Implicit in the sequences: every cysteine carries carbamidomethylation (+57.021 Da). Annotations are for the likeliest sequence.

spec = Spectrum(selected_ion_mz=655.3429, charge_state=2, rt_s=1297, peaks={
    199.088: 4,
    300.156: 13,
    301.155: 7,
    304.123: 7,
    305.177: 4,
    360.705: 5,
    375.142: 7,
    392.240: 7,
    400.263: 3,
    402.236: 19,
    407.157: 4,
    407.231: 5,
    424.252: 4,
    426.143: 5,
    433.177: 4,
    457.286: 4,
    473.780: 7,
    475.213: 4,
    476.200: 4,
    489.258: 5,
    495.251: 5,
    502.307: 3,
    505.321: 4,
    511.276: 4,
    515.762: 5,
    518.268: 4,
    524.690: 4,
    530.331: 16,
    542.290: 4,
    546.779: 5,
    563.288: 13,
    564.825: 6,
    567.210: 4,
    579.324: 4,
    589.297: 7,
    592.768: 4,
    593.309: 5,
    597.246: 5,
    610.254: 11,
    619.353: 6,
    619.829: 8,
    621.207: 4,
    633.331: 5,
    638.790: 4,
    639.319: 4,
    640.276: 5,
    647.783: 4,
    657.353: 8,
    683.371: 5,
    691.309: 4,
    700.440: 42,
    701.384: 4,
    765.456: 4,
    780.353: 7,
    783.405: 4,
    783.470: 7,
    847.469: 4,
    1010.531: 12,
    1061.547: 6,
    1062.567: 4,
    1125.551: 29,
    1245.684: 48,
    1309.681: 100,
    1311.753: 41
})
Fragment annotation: y3 (305.177); y4 (402.236); y5 (530.331); y7 (700.440); y8 (847.469); y9 (1010.531); y10 (1125.551); y10++ (563.288); y11++ (619.829); b3 (300.156); b5 (610.254); b7 (780.353); y8-CH4SO (783.470); precursor (1309.681)
Possible identities: {"ALDYM[Oxidation]GLKPGTK": 0.99}
Mass error: -2.7 ppm | Protein's organism: Brucella abortus | Residues whose order the peaks leave open: G6-L7, G10-K12

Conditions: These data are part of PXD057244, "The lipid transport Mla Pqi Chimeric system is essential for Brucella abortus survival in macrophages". Material from Brucella abortus was analysed. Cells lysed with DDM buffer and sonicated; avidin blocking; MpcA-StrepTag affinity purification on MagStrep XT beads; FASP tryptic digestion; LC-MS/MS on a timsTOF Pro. Sample details: material: cell lysate; extract: Strep-tag affinity pull-down of MpcA (MagStrep XT beads). Protein cleavage by trypsin. Recorded on timsTOF Pro.